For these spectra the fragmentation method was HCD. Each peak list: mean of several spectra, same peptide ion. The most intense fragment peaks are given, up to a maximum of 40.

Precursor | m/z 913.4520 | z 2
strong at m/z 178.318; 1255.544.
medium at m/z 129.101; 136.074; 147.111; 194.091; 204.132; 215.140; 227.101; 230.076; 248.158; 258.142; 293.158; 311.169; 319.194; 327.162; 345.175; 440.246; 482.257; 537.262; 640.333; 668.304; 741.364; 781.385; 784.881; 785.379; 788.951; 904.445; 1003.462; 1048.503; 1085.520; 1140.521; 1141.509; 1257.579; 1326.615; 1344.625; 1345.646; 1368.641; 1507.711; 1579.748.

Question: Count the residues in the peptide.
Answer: 17 residues in total.

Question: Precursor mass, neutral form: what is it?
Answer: 1824.889 Da; that is (m/z − 1.00728) times 2.

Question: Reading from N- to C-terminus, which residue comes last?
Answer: Lysine [K].

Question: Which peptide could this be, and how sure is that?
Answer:
1. SGISLIDHFDTSAYATK (99%)

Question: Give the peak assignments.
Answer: 1255.544 is y11, 248.158 is y2, 1003.462 is y9, 327.162 is b4-H2O, 319.194 is y3, 1344.625 is b13, 785.379 is y14 2+ 13C, 1140.521 is y10, 440.246 is b5-H2O, 904.445 is prec-H2O 2+, 136.074 is Imm-Y, 1345.646 is b13 13C, 147.111 is y1, 482.257 is y4, 1085.520 is b10, 1368.641 is y12, 345.175 is b4, 1141.509 is y10 13C, 784.881 is y14 2+, 129.101 is y1-H2O, 258.142 is b3, 741.364 is y7, 640.333 is y6, 1326.615 is b13-H2O, 1507.711 is b14

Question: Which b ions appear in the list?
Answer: b3, b4, b10, b13 and b14.

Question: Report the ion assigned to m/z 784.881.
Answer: Peak at m/z 784.881, assigned y14 2+: the last 14 residues (SLIDHFDTSAYATK), charge 2+.

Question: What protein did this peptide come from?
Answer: 3-oxoacyl-[acyl-carrier-protein] synthase 2 (fabF, P0AAI5), residues 33 to 49.

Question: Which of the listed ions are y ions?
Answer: y1, y2, y3, y4, y6, y7, y9, y10, y11, y12 and y14.